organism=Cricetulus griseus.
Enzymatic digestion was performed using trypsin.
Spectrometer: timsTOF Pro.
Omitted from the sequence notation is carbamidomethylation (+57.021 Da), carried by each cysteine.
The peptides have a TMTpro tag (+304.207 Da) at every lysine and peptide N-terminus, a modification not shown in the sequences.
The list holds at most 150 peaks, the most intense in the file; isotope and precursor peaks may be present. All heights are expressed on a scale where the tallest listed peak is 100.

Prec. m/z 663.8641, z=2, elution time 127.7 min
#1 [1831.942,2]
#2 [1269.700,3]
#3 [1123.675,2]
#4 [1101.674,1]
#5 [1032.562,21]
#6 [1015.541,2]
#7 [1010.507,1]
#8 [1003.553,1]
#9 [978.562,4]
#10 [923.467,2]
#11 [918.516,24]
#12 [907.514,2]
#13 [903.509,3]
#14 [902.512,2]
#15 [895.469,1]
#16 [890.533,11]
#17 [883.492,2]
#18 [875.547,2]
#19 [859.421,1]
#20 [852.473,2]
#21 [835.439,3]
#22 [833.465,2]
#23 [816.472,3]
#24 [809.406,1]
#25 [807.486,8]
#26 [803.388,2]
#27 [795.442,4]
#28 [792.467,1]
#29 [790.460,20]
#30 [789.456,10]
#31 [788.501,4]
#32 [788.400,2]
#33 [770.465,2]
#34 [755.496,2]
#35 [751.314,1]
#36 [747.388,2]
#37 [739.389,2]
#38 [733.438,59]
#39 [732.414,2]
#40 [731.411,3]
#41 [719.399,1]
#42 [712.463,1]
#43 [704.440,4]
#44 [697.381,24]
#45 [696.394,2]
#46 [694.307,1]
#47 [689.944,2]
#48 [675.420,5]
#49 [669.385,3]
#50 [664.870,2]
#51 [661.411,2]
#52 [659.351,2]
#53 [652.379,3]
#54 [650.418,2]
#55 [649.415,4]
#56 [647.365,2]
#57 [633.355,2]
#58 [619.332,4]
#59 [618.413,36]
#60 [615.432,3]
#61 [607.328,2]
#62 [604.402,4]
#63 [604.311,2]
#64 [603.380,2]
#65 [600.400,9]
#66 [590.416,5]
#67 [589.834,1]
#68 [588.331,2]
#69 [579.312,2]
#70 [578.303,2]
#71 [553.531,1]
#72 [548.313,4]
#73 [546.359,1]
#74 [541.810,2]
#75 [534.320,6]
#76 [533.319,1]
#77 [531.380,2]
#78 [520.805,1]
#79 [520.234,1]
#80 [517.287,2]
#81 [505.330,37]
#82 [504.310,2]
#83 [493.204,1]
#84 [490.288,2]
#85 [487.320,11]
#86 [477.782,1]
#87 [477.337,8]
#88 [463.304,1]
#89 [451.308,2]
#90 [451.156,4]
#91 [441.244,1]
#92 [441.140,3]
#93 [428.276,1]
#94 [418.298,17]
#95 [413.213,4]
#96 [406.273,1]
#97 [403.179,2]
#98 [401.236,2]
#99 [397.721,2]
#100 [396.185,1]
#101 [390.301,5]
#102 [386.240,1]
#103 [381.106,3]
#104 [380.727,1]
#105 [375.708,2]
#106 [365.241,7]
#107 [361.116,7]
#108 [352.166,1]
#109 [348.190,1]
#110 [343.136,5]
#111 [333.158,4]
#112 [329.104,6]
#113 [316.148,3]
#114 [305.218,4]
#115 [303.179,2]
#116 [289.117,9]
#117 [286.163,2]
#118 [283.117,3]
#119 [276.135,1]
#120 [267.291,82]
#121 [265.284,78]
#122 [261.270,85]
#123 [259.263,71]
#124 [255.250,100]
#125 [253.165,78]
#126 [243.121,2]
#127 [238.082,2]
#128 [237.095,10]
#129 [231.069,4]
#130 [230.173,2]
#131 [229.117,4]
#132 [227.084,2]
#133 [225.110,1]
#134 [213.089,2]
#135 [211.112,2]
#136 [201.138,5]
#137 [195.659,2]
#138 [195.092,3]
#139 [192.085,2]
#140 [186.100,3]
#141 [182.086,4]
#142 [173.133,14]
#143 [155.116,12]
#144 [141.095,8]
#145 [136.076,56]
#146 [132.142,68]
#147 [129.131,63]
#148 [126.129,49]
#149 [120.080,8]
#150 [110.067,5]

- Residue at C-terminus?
  It is tyrosine (Y).

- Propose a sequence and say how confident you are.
  LSLDGQNIY
How sure: 0.98
Other contenders: nothing close

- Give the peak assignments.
  tag reporter 132.142, tag reporter 129.131, b4 733.438, Y immonium 136.076, tag reporter 126.129, b2 505.330, b3 618.413, b6 918.516, b7 1032.562, b5 790.460, b1 418.298, b2-H2O 487.320, b3-H2O 600.400, a2 477.337, a3 590.416, a1 390.301, internal GQNI 413.213, internal SLD 316.148, b7-NH3 1015.541, y4-NH3 520.234

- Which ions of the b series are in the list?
  b1, b2, b3, b4, b5, b6 and b7.

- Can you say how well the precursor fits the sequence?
  -1.1 ppm, based on a calculated m/z of 663.8649.

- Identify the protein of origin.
  Polypyrimidine tract-binding protein 1 (LOC113838085, A0A8C2LBW3), residues 238 to 246 (shared; other genes: 15).